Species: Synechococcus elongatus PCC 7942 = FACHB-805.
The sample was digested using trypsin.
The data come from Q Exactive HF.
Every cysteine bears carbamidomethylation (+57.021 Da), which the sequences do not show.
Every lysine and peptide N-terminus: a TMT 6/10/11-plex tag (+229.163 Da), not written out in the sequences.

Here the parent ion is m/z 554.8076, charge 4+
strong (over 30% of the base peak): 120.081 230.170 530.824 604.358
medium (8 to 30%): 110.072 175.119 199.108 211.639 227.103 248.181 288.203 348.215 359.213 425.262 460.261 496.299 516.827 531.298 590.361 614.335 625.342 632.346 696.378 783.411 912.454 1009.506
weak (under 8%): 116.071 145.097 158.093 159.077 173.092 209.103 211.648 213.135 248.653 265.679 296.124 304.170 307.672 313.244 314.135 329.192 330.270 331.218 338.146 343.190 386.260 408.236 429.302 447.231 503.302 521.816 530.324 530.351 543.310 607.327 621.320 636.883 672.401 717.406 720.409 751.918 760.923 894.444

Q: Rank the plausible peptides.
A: ETATAKFPESAEAHIR
Certainty: 99%
Alternatives: none in contention

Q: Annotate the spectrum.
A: imm. H 110.07, imm. F 120.08, int. TA-CO 145.10, y1-NH3 158.09, int. SA 159.08, int. TA 173.09, y1 175.12, int. PE-CO 199.11, int. AH 209.10, y3 2+ 213.14, int. PE 227.10, intact tag 230.17, y4 2+ 248.65, y2 288.20, int. PES-H2O 296.12, y5-H2O 2+ 304.17, int. PES 314.14, a1 331.22, int. EAH 338.15, b1 359.21, y3-NH3 408.24, y3 425.26, int. AK 429.30, b2 460.26, y4 496.30, a3 503.30, b6-H2O 2+ 521.82, int. TAK 530.35, b6 2+ 530.82, b3 531.30, b7 2+ 604.36, y5-H2O 607.33, b4-H2O 614.34, y5 625.34, b4 632.35, y6 696.38, b9 2+ 717.41, b10-H2O 2+ 751.92, b10 2+ 760.92, y7 783.41, y8-H2O 894.44, y8 912.45, y9 1009.51

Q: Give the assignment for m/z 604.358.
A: The peak at m/z 604.358 comes from b7 2+, that is, the first 7 residues (ETATAKF), charge 2+.

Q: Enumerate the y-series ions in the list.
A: y1, y2, y3, y4, y5, y6, y7, y8 and y9.

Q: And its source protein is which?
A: Large ribosomal subunit protein uL1 (rplA, Q31QK4), residues 32 to 47; number of other genes with the same peptide: 1.